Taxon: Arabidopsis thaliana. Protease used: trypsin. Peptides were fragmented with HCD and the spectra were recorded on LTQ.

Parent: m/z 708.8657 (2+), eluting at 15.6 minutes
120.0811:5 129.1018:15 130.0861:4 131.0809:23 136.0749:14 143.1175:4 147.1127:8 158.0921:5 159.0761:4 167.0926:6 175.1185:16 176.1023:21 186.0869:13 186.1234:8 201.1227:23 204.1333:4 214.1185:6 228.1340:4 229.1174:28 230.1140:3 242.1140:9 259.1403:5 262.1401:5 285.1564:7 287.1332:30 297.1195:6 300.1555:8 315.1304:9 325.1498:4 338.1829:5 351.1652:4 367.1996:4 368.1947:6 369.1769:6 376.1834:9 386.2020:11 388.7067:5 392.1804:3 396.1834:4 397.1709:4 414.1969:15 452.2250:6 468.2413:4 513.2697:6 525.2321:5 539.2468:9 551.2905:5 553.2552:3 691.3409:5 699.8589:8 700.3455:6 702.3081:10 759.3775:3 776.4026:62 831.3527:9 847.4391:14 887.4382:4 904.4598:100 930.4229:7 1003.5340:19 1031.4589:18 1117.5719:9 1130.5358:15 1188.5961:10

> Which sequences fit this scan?
  VEANVGAPQVNYR, firm

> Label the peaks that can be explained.
y1+ at 175.1185, y2+ at 338.1829, y3+ at 452.2250, y4+ at 551.2905, y6+ at 776.4026, y6++ at 388.7067, y7+ at 847.4391, y8+ at 904.4598, y9+ at 1003.5340, y10+ at 1117.5719, y11+ at 1188.5961, b2+ at 229.1174, b3+ at 300.1555, b4+ at 414.1969, b5+ at 513.2697, y1-NH3+ at 158.0921, y6-NH3+ at 759.3775, y8-NH3+ at 887.4382, b4-H2O+ at 396.1834, b4-NH3+ at 397.1709, b6-NH3+ at 553.2552, a2+ at 201.1227, a4+ at 386.2020, p-H2O++ at 699.8589, p-NH3++ at 700.3455, int AN at 186.0869, int NV-CO at 186.1234, int NV at 214.1185, int QV at 228.1340, int ANV at 285.1564, int EAN-H2O at 297.1195, int EAN at 315.1304, imm(Y) at 136.0749

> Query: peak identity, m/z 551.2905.
m/z 551.2905 represents y4+, namely the last 4 residues (VNYR), charge 1+.

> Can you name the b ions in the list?
b2, b3, b4 and b5.